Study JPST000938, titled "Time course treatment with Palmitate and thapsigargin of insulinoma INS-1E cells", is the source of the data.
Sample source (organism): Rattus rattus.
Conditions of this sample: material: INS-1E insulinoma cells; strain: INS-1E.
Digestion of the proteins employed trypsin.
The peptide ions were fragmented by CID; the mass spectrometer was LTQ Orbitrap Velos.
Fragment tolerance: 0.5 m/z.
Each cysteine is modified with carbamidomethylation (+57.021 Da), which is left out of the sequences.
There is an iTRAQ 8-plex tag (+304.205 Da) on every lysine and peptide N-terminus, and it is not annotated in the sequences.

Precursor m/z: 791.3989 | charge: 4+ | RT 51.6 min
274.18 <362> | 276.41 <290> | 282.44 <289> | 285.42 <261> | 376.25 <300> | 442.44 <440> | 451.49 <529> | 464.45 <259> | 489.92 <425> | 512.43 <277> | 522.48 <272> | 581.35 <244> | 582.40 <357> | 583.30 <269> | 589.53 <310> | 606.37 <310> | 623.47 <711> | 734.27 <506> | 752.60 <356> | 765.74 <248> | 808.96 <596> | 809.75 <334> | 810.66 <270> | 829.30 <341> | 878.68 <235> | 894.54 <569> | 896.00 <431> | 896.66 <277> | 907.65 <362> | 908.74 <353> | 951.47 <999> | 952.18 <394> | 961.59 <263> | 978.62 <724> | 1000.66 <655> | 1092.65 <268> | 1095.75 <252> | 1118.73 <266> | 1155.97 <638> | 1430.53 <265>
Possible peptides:
  AETSDVANAVLDGADCIM[Oxidation]LSGETAK (very strong)
Mods: oxidation on M18
Error: -0.5 ppm
Bond coverage: 12 of 24
Source protein: Pyruvate kinase PKLR (Pklr, P12928)
What each peak is: 376.25 is b1 | 451.49 is y1 | 522.48 is y2 | 606.37 is b3 | 623.47 is y3 | 752.60 is y4 | 765.74 is b13-18^2 | 878.68 is y6-18 | 894.54 is y14^2 | 896.66 is y6 | 907.65 is b6 | 961.59 is b7-17 | 978.62 is b7 | 1000.66 is y16^2 | 1092.65 is b8